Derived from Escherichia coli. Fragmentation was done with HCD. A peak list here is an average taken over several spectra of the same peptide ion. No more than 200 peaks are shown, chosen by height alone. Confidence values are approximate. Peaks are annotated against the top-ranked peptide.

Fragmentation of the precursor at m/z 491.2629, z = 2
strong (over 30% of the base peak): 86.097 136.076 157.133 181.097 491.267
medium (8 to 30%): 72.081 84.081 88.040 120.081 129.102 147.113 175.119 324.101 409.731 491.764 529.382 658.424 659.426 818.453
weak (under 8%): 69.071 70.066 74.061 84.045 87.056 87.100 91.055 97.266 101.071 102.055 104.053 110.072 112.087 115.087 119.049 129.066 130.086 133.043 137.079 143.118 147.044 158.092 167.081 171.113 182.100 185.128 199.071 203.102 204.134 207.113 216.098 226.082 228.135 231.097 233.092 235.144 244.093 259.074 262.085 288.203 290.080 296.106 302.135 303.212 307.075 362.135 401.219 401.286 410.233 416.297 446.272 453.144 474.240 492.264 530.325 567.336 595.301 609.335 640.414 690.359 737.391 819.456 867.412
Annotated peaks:
imm E-H2O	84.045
imm K-NH3	84.081
imm L/I	86.097
imm L/I iso1	87.100
imm E	102.055
imm R-NH3	112.087
y1-H2O	129.102
y1-NH3	130.086
imm C(cam)	133.043
imm Y	136.076
imm Y iso1	137.079
y1	147.113
internal-C[+57.0215]E-CO	262.085
internal-C[+57.0215]E	290.080
a2	296.106
y2	303.212
b2	324.101
y6-NH3 2+	401.219
y6 2+	409.731
y6 2+ iso1	410.233
y3	416.297
b3	453.144
p 2+	491.267
p 2+ iso1	491.764
p 2+ iso2	492.264
y4	529.382
y5-H2O	640.414
y5	658.424
y5 iso1	659.426
y6	818.453
y6 iso1	819.456
Call: YC[+57.0215]ELIRK (firm, 99%)
Modifications: carbamidomethylation on C2; Elemental formula: C43H72N12O12S; Calculated mass: 980.5113 Da; Matched intensity: 58%; Backbone bonds with an ion: 6 of 6; Residues whose order the peaks leave open: none